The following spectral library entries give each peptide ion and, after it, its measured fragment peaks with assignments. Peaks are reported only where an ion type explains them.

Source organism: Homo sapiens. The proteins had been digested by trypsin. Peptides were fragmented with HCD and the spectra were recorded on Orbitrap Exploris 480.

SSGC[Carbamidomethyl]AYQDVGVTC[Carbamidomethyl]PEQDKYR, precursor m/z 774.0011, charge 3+
133.04; 28 = imm(C(cam))
136.08; 10 = imm(Y)
147.08; 25 = a2
157.06; 7 = b2-H2O
175.07; 24 = b2
175.12; 8 = y1
214.08; 18 = b3-H2O
218.06; 16 = internal GC[Carbamidomethyl]
244.09; 9 = internal QD
289.10; 17 = internal GC[Carbamidomethyl]A
292.13; 10 = internal YQ
338.18; 6 = y2
364.13; 16 = a4
392.12; 15 = b4
407.16; 14 = internal YQD
435.16; 10 = a5
445.15; 10 = b5-H2O
463.16; 19 = b5
466.28; 17 = y3
468.23; 26 = y7²⁺
478.19; 8 = internal AYQD
548.24; 22 = y8²⁺
581.31; 9 = y4
598.77; 31 = y9²⁺
608.21; 10 = b6-H2O
626.23; 9 = b6
648.30; 7 = y10²⁺
676.81; 57 = y11²⁺
709.36; 11 = y5
726.35; 39 = y12²⁺
783.86; 57 = y13²⁺
838.41; 9 = y6
838.88; 11 = y14-H2O²⁺
839.38; 39 = y14-NH3²⁺
847.89; 72 = y14²⁺
869.31; 7 = b8
929.42; 100 = y15²⁺
935.45; 93 = y7
956.43; 8 = y16-NH3²⁺
964.94; 62 = y16²⁺
1044.96; 13 = y17²⁺
1073.47; 29 = y18²⁺
1095.48; 34 = y8
1196.53; 72 = y9
1295.62; 11 = y10
1352.62; 49 = y11
1451.70; 10 = y12
1566.74; 12 = y13
Estimated confidence: confident